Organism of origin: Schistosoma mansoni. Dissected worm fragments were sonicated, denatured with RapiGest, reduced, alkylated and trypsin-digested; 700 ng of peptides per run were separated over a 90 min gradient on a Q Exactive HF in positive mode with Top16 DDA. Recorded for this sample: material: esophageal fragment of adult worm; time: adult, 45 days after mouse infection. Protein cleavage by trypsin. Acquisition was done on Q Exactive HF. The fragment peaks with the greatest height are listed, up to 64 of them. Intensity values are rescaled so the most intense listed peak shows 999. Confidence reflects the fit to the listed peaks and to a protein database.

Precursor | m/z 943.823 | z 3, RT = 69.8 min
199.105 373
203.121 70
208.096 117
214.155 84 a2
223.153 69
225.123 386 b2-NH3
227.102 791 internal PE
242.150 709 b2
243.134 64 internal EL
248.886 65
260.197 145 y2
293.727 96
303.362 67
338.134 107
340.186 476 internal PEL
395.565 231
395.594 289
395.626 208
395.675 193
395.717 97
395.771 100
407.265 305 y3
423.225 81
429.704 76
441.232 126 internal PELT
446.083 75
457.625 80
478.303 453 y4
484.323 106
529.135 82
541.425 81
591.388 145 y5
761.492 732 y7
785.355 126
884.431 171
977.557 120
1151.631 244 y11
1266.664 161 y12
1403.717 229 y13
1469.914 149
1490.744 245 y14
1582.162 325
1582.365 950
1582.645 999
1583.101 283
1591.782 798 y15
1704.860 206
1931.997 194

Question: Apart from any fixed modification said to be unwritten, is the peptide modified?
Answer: Yes, record deamidation on N19.

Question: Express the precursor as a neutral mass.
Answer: 2828.447 Da = 3 × (m/z − 1.00728).

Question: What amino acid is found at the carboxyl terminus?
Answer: Residue: lysine (K).

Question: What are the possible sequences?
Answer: IQPELTTNEVITSHDSSTN[+0.9840]GLIAFIK - 98%